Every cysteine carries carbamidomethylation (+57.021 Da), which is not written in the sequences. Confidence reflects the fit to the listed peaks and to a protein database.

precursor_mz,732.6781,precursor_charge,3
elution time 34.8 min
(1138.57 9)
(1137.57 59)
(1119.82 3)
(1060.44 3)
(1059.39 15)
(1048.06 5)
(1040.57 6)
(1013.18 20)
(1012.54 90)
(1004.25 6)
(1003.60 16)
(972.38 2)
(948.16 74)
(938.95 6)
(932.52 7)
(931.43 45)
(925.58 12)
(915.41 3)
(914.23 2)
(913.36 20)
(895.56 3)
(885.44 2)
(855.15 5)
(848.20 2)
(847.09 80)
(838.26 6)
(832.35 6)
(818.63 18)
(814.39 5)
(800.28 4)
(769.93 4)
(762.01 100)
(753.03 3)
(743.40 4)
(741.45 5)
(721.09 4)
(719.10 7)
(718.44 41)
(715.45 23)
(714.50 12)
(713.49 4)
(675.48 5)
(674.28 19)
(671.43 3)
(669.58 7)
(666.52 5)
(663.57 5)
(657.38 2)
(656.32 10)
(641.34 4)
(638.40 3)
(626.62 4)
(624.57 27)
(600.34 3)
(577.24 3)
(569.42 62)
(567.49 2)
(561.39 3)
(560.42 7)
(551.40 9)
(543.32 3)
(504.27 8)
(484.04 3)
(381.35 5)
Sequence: TAEW[+15.9949]GLSAVKPDSGDDGISFK
Match probability: 90%
Mods: oxidation on W4
Theoretical neutral mass: 2195.0382 Da
Error: -11.7 ppm
Share of listed intensity explained: 81%
Bonds covered: 15 of 20
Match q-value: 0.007
Neutral mass: 2195.012 Da
Order taken from the database: S13-D15, G17-I18, S19-K21
Annotation:
m/z 381.35: y3+
m/z 504.27: b4+
m/z 543.32: b5-H2O+
m/z 551.40: y5+
m/z 569.42: y11++
m/z 624.57: y12-H2O++
m/z 656.32: b6-H2O+
m/z 657.38: b6-H2O+ 13C
m/z 666.52: y6+
m/z 674.28: b6+
m/z 675.48: b6+ 13C
m/z 718.44: y14++
m/z 743.40: b7-H2O+
m/z 762.01: y15++
m/z 818.63: y16++
m/z 832.35: b8+
m/z 847.09: y17++
m/z 913.36: b9-H2O+
m/z 914.23: b9-H2O+ 13C
m/z 925.58: y9+
m/z 931.43: b9+
m/z 932.52: b9+ 13C
m/z 948.16: y18++
m/z 1003.60: y19-H2O++
m/z 1012.54: y19++
m/z 1040.57: y10+
m/z 1048.06: y20++
m/z 1059.39: b10+
m/z 1060.44: b10+ 13C
m/z 1137.57: y11+
m/z 1138.57: y11+ 13C

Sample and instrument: Sample origin: Arabidopsis thaliana. The sample: material: recombinant phototropin2 protein; genotype: wild type Phot2. Proteolysis was carried out with trypsin. Acquired on LTQ Orbitrap with CID. Expect fragment mass errors of up to 0.5 m/z.